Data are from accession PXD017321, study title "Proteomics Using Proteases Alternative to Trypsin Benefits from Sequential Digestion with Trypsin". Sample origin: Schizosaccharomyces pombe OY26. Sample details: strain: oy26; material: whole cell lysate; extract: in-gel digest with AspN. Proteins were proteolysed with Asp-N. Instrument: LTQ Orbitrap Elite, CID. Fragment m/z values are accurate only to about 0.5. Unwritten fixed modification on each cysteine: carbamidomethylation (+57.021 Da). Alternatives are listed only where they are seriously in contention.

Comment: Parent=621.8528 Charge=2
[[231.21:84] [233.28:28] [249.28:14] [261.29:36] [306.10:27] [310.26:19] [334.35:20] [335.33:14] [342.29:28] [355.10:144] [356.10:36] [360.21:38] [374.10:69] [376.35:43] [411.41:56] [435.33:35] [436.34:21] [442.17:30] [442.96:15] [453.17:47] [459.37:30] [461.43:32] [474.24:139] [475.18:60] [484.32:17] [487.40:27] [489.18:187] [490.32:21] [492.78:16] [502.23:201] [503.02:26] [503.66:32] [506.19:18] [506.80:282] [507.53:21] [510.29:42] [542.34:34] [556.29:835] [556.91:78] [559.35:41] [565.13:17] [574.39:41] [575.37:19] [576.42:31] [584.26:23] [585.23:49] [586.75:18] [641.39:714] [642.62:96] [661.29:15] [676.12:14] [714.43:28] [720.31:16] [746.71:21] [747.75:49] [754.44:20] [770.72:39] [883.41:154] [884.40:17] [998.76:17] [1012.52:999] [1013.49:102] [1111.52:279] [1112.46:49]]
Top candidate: DPYLIPALEVI [0.99]
PTMs: none; Calculated mass: 1241.6907 Da; Mass error: +0.2 ppm; Backbone bonds with an ion: 5 of 10; Protein: Putative ribosomal RNA-processing protein 12 (rrp12, Q9C0X8); Taxon: Schizosaccharomyces pombe; Precursor neutral mass: 1241.691 Da
Fragment annotation: 231.21 y(2) | 342.29 y(3)-H2O | 360.21 y(3) | 489.18 b(4) | 490.32 b(4) iso1 | 574.39 a(5) | 584.26 b(5)-H2O | 641.39 y(6) | 883.41 b(8) | 884.40 b(8) iso1 | 1012.52 b(9) | 1013.49 b(9) iso1 | 1111.52 b(10) | 1112.46 b(10) iso1